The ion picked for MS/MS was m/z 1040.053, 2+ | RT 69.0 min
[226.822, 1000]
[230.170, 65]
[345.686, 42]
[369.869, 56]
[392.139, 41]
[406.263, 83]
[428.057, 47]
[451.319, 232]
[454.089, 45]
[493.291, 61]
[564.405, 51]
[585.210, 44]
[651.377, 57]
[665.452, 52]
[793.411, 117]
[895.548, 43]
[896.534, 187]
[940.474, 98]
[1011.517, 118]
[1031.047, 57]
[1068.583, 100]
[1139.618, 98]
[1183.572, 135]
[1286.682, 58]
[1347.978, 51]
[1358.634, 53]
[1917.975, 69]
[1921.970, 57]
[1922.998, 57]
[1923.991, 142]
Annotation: 451.319 y1 +K[+304.2071], 564.405 y2 +I, 665.452 y3 +T, 896.534 y6 +SGS, 1068.583 y8 +GD, 1139.618 y9 +A, 1286.682 y10 +F, 406.263 b1 +[+304.2071]-T, 493.291 b2 +S, 793.411 b4 +WN, 940.474 b5 +F, 1011.517 b6 +A, 1183.572 b8 +GD, 651.377 a3, 1031.047 precursor-H2O 2+
Proposed sequence: [+304.2071]-TSWNFAGDSGSTIK[+304.2071], probability 99%
Modified residues: a TMTpro tag on the N-terminus and a TMTpro tag on K14; Elemental formula: C80[13C]14H145N19[15N]4O29; Precursor neutral mass: 2078.091 Da

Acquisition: The sample was taken from Bdellovibrio bacteriovorus HD100. Conditions of this sample: strain: HD100 and K-12 MG1655; material: cell pellet; genotype: wild type; medium: Ca/HEPES buffer. Digest: trypsin. The peptides were measured on Orbitrap Fusion Lumos.